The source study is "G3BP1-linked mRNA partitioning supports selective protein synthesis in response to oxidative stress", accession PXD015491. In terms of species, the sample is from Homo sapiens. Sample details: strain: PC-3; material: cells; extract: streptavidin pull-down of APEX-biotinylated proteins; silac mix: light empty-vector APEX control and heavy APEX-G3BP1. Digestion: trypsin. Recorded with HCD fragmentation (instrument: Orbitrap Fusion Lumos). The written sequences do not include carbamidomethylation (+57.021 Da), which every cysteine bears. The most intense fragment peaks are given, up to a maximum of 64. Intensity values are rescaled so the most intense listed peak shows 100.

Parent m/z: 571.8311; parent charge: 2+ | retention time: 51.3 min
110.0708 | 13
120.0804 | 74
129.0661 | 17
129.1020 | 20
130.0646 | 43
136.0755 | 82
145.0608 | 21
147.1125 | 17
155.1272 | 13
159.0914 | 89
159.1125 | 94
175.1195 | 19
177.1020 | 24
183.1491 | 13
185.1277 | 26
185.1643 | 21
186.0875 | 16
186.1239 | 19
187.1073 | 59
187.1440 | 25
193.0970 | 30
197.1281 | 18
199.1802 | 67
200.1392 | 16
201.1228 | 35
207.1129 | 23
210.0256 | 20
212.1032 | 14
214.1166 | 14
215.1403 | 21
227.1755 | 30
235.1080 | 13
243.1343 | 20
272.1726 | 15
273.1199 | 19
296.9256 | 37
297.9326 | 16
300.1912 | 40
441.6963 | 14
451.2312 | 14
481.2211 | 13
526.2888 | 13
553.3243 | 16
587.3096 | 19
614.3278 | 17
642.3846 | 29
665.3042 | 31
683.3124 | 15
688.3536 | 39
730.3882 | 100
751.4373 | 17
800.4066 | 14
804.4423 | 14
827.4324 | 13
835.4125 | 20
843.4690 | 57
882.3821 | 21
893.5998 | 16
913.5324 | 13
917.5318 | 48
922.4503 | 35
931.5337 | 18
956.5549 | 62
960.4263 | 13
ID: SVLIGEFLEK[+8.0142] (toss-up)
Measured neutral mass: 1141.648 Da
What each peak is: 155.13: y1; 730.39: y6; 843.47: y7; 956.55: y8; 187.11: b2; 300.19: b3; 159.11: a2; 120.08: immonium F